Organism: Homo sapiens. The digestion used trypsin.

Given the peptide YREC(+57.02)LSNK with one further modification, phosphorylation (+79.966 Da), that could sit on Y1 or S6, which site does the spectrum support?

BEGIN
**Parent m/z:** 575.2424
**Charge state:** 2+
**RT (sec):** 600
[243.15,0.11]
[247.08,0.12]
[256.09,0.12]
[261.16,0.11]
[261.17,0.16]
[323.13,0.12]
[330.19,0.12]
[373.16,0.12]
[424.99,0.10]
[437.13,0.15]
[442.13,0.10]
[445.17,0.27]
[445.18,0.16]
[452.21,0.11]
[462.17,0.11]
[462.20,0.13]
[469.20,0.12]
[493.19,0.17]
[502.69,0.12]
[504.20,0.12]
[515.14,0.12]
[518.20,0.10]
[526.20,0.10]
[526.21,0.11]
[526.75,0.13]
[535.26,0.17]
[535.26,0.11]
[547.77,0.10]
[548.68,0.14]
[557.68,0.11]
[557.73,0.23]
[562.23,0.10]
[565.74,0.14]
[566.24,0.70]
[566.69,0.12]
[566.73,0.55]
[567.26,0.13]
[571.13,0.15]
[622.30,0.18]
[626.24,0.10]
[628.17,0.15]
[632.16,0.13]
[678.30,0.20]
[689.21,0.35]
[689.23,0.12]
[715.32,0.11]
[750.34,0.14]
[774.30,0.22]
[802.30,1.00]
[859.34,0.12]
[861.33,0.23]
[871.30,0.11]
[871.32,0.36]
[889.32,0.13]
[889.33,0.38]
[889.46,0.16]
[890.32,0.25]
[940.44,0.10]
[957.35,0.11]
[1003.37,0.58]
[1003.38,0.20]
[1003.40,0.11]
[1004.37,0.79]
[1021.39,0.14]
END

A modification at Y1 accounts for b4 at 689.21, y6 at 750.34 and b5 at 802.30, whereas one at S6 does not. The modified residue is Y1: Y(+79.97)REC(+57.02)LSNK.

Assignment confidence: 98%
Peak labels: 261.16 is y2 | 445.17 is b6++ | 493.19 is b7-H2O++ | 566.24 is precursor-H2O++ | 566.73 is precursor-NH3++ | 689.21 is b4 | 750.34 is y6 | 774.30 is a5 | 802.30 is b5 | 861.33 is a6 | 871.32 is b6-H2O | 889.33 is b6 | 1003.37 is b7